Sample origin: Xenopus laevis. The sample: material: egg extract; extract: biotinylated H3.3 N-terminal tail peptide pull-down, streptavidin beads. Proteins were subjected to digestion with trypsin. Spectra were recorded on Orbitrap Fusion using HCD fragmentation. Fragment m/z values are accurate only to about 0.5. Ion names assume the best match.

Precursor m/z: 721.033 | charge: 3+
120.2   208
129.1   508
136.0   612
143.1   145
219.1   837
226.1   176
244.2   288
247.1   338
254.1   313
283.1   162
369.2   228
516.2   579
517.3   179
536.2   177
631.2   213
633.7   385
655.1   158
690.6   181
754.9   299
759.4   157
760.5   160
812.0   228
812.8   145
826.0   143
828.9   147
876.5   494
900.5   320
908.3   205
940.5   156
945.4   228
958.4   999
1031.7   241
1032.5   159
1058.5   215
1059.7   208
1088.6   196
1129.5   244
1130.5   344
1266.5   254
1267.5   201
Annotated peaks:
y3+ 369.2
y4+ 516.2
y5+ 631.2
y6+ 759.4
y8+ 1058.5
y9+ 1129.5
y10+ 1266.5
y10++ 633.7
y11++ 690.6
y12++ 754.9
y13++ 812.0
y14++ 876.5
y15++ 958.4
y16++ 1031.7
b2+ 247.1
y2-H2O+ 254.1
a2+ 219.1
y7+ or b15++ 945.4
imm(F) 120.2
imm(Y) 136.0
y4+ isotope 517.3
y10+ isotope 1267.5
First choice: VFYENEIHALWKDFPPR, 99%
Mods: none; Formula: C104H145N25O26; Theoretical neutral mass: 2160.0793 Da; Explained intensity: 67%; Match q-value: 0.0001; Observed mass: 2160.077 Da; Residues the ladder does not order: L10-W11, P15-R17